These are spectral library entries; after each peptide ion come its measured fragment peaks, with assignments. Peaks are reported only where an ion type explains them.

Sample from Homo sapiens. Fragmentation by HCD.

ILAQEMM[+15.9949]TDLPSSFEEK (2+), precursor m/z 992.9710
BEGIN PEAKS
{101.072, 11} "immonium Q"
{120.081, 6} "immonium F"
{129.103, 13} "y1-H2O"
{130.087, 6} "y1-NH3"
{147.113, 11} "y1"
{185.129, 6} "internal LA"
{199.181, 38} "a2"
{200.103, 27} "internal AQ"
{227.176, 49} "b2"
{230.114, 4} "internal QE-CO"
{258.109, 12} "internal QE"
{258.145, 8} "y2-H2O"
{276.156, 9} "y2"
{298.213, 12} "b3"
{313.187, 10} "internal LAQ"
{329.146, 21} "internal AQE"
{387.188, 11} "y3-H2O"
{389.148, 4} "internal QEM"
{405.198, 10} "y3"
{426.276, 5} "b4"
{442.231, 10} "internal LAQE"
{495.157, 3} "internal MM[+15.9949]TD"
{548.236, 10} "internal PSSFE"
{552.264, 12} "y4"
{555.319, 7} "b5"
{639.294, 13} "y5"
{677.278, 9} "internal PSSFEE"
{726.332, 7} "y6"
{805.381, 9} "y7-H2O"
{823.385, 100} "y7"
{835.360, 5} "y14-H2O++"
{936.472, 26} "y8"
{1049.460, 4} "b9"
{1051.496, 15} "y9"
{1134.532, 4} "y10-H2O"
{1152.543, 21} "y10"
{1235.583, 11} "y11-CH4SO"
{1299.582, 12} "y11"
{1366.622, 11} "y12-CH4SO"
{1430.615, 11} "y12"
{1495.668, 7} "y13-CH4SO"
{1559.670, 8} "y13"
END PEAKS
Conf.: 0.95

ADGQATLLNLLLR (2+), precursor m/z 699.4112
BEGIN PEAKS
{159.078, 7} "a2"
{169.061, 9} "b2-H2O"
{175.120, 30} "y1"
{187.072, 20} "b2"
{244.092, 7} "b3"
{257.125, 7} "internal GQA"
{288.203, 20} "y2"
{301.116, 15} "internal DGQ"
{341.218, 11} "internal LLN"
{354.142, 14} "b4-H2O"
{401.290, 15} "y3"
{514.373, 17} "y4"
{628.416, 61} "y5"
{741.500, 99} "y6"
{854.585, 62} "y7"
{955.632, 100} "y8"
{1008.661, 15} "y9-H2O"
{1026.670, 79} "y9"
END PEAKS
Conf.: 0.99

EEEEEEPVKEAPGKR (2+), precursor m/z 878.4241
BEGIN PEAKS
{102.056, 4} "a1"
{175.120, 31} "y1"
{231.098, 6} "a2"
{241.082, 26} "b2-H2O"
{258.145, 6} "internal KE"
{259.093, 36} "b2"
{325.224, 5} "internal PVK"
{370.124, 23} "b3-H2O"
{388.135, 24} "b3"
{457.292, 22} "y4"
{491.298, 11} "y9++"
{499.166, 13} "b4-H2O"
{517.181, 5} "b4"
{528.327, 32} "y5"
{546.810, 14} "y10-H2O++"
{611.337, 5} "y11-H2O++"
{620.339, 14} "y11++"
{646.221, 6} "b5"
{657.370, 21} "y6"
{684.862, 7} "y12++"
{685.363, 10} "y12++ isotope"
{749.377, 15} "y13++"
{775.262, 5} "b6"
{785.474, 19} "y7"
{813.896, 4} "y14++"
{869.417, 50} "precursor-H2O++"
{884.535, 4} "y8"
{964.563, 4} "y9-NH3"
{981.586, 100} "y9"
{1110.638, 19} "y10"
{1228.531, 5} "b10"
{1239.672, 13} "y11"
{1581.730, 4} "b14"
END PEAKS
Conf.: 0.99